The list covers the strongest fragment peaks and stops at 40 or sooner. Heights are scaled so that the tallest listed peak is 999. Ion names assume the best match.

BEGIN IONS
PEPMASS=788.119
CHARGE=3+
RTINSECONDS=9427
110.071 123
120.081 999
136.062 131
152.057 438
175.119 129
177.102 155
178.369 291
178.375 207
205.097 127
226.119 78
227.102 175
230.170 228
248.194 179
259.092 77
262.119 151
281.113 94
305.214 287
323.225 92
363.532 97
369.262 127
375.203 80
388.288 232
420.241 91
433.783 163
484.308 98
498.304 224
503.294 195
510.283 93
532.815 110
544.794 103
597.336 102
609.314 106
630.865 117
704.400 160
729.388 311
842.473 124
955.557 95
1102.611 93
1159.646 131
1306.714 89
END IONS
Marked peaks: 175.119 y1 | 503.294 y4 | 729.388 y6 | 842.473 y7 | 955.557 y8 | 1159.646 y10 | 1306.714 y11 | 420.241 b1 | 630.865 b6(2+) | 704.400 b7(2+) | 120.081 Imm-F | 305.214 intact tag
Best match: (tmtpro)-DK(tmtpro)GFFGFLLPESQIR [99%]
Mods: a TMTpro tag on the N-terminus and a TMTpro tag on K2
Calculated monoisotopic mass: 2361.3342 Da
Explained intensity: 40%
Bonds covered: 9 of 14
Protein match: Carboxypeptidase B (Cpb1, B2RS76)
Taxon: Mus musculus
Observed mass: 2361.335 Da

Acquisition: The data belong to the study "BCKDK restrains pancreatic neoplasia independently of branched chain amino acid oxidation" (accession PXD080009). The sample derives from Mus musculus. Experimental condition: material: pancreas tissue; extract: phosphopeptide enrichment (Fe-NTA). enzyme=trypsin. The mass spectrometer used was Orbitrap Fusion Lumos, with HCD as the fragmentation method.